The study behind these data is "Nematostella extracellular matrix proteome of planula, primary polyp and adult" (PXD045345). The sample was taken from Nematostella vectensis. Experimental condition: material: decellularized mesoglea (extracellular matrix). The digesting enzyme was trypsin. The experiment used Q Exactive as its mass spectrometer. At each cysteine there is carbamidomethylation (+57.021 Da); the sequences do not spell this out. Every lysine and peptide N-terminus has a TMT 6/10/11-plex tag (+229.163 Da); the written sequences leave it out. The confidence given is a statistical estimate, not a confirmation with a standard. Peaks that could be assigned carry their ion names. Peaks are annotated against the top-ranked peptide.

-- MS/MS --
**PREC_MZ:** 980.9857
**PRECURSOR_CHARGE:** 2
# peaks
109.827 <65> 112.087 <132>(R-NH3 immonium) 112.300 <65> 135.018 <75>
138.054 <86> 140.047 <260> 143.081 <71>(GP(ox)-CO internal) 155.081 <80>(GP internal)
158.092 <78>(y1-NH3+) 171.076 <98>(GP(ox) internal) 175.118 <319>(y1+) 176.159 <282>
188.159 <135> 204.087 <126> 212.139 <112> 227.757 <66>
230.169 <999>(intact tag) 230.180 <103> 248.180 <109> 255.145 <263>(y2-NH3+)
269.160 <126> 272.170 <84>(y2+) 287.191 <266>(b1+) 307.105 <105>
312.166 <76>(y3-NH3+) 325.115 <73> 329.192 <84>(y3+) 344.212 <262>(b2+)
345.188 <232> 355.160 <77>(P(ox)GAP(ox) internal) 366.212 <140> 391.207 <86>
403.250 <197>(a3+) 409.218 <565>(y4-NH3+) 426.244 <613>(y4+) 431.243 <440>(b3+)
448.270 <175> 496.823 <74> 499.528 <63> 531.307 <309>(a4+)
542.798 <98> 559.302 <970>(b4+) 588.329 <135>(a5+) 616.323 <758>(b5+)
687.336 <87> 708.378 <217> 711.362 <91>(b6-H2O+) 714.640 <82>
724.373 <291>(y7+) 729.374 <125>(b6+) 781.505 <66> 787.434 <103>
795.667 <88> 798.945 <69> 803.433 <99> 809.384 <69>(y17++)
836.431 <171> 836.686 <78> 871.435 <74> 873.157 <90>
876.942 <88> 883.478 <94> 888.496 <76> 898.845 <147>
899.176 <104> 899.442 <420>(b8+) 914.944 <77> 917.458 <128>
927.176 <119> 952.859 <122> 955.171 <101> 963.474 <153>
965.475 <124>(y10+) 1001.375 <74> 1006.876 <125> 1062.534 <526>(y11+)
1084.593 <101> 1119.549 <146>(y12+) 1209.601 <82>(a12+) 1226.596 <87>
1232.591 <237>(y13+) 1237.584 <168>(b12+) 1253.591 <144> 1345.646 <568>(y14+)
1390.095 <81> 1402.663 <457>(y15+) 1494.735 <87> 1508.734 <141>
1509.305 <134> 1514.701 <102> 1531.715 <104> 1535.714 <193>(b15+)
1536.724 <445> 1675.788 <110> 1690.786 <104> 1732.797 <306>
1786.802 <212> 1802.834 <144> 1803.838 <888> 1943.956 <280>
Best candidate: GGSQGP(ox)P(ox)GPP(ox)GAP(ox)GQPGPR
How sure: 70%